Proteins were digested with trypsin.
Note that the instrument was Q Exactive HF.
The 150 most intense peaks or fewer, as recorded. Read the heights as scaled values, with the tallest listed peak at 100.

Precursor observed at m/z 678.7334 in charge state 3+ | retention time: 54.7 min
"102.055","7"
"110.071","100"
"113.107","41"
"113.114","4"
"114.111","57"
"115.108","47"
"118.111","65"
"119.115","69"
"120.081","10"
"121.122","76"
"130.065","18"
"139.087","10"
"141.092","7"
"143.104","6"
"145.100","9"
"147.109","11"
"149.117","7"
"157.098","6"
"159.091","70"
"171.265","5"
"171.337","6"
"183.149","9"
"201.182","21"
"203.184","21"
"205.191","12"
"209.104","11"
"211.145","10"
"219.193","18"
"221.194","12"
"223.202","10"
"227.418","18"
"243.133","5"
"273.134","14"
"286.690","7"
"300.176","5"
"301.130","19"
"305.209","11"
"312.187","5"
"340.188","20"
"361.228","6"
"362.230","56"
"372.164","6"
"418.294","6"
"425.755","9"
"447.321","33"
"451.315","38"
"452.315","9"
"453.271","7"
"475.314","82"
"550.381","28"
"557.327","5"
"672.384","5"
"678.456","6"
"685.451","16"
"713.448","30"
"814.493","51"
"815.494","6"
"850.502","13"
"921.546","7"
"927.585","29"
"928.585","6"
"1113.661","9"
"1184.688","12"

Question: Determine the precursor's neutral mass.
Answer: In daltons, 2033.178, from (m/z − 1.00728) × 3.

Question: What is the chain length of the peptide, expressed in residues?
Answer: Number of residues: 12.

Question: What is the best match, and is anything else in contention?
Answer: (+304.21)-GIPLELWAHYVK(+304.21)
Chance of being right: 99%

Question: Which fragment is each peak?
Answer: 451.32: y1+, 550.38: y2+, 713.45: y3+, 850.50: y4+, 425.76: y4++, 921.55: y5+, 362.23: b1+, 475.31: b2+, 685.45: b4+, 814.49: b5+, 927.59: b6+, 1113.66: b7+, 1184.69: b8+, 447.32: a2+, 183.15: int. IP-CO, 209.10: int. AH, 211.15: int. IP, 243.13: int. LE, 273.13: int. HY-CO, 301.13: int. HY, 372.16: int. AHY, 453.27: int. IPLE, 102.06: immonium E, 110.07: immonium H, 159.09: immonium W, 305.21: tag ion, 113.11: reporter, 113.11: reporter, 114.11: reporter, 115.11: reporter, 118.11: reporter, 119.12: reporter, 121.12: reporter, 452.32: y1+ isotope, 815.49: b5+ isotope, 928.59: b6+ isotope

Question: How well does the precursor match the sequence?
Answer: The m/z calculates to 678.7381, so the error is -6.9 ppm.